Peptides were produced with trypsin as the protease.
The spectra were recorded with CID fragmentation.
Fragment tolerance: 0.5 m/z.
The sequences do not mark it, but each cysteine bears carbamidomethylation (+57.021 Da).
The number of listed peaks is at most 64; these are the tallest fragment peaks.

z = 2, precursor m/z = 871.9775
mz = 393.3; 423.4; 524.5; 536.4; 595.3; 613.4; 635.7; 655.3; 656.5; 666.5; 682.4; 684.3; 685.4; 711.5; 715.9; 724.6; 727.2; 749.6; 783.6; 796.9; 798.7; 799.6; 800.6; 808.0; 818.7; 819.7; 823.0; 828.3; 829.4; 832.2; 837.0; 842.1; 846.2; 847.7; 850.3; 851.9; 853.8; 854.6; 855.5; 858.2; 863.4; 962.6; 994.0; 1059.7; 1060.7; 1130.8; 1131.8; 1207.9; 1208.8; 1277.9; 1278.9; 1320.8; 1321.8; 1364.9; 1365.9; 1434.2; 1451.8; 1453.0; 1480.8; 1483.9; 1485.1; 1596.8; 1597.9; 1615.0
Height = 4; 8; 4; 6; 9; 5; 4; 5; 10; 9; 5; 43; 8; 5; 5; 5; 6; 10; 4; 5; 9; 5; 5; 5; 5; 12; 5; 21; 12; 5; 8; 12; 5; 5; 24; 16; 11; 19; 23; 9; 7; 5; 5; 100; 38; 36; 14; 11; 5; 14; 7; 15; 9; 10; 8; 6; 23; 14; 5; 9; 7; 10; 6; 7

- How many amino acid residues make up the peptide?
  15 residues long.

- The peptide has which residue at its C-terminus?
  K, lysine.

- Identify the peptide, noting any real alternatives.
  KYSSFAPVNNVIYIK (confidence 99%)

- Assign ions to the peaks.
  y9 (1059.7), b6 (684.3), y9 13C (1060.7), y10 (1130.8), y13 (1451.8), b12 (1320.8), y10 13C (1131.8), y11 (1277.9), y13 13C (1453.0), b11 (1207.9), y12 (1364.9), y6 (749.6), b14 (1596.8), a6 (656.5), b12 13C (1321.8), b6-H2O (666.5), b13 (1483.9), b6 13C (685.4), y3 (423.4), y12 13C (1365.9), y14 (1615.0), y11 13C (1278.9), y4 (536.4), b5 (613.4), b11 13C (1208.8), y14++ (808.0), y8 (962.6), y5 (635.7)